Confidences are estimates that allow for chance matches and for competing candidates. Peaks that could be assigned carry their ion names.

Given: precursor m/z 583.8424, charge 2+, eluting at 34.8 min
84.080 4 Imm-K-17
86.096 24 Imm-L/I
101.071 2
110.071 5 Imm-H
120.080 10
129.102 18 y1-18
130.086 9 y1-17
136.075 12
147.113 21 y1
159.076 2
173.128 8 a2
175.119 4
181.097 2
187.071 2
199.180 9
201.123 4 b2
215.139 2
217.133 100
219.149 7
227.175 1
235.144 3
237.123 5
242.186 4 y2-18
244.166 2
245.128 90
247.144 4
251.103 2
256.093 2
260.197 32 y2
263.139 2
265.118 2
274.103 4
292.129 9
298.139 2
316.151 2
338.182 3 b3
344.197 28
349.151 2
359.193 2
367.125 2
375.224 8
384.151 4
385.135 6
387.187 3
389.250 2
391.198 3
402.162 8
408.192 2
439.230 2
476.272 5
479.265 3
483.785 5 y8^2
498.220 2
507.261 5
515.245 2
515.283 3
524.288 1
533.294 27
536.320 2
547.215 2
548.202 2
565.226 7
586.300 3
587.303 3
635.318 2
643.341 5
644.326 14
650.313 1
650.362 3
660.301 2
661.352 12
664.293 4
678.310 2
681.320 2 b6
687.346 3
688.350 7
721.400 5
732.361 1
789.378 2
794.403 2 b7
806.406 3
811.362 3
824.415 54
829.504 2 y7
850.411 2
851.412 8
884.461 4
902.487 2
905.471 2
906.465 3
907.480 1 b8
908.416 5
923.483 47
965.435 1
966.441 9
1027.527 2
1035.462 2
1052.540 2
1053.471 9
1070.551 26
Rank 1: SLHDEVILLK - 90%
Modified residues: none
Formula: C53H91N13O16
Precursor mass error: -0.4 ppm
Bond coverage: 6 of 9
Probably co-isolated: LSDYTFTYR, charge 2, m/z 583.28; its peaks: y1 175.119, b3 316.151, y3 439.230, y4 586.300, y5 687.346, y6 850.411, y7 965.435

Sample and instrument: The analysed material came from Prevotella intermedia ATCC 25611 = DSM 20706. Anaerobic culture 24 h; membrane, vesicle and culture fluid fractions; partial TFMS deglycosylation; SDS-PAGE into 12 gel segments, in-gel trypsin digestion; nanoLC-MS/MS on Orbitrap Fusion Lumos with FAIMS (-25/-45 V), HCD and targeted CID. Experimental condition: strain: ATCC 25611; medium: brain-heart infusion and tryptic soy broth with hemin, vitamin K and cysteine; time: 24 h growth. The peptides result from digestion with trypsin. Measurements were performed with Orbitrap Fusion Lumos as the instrument.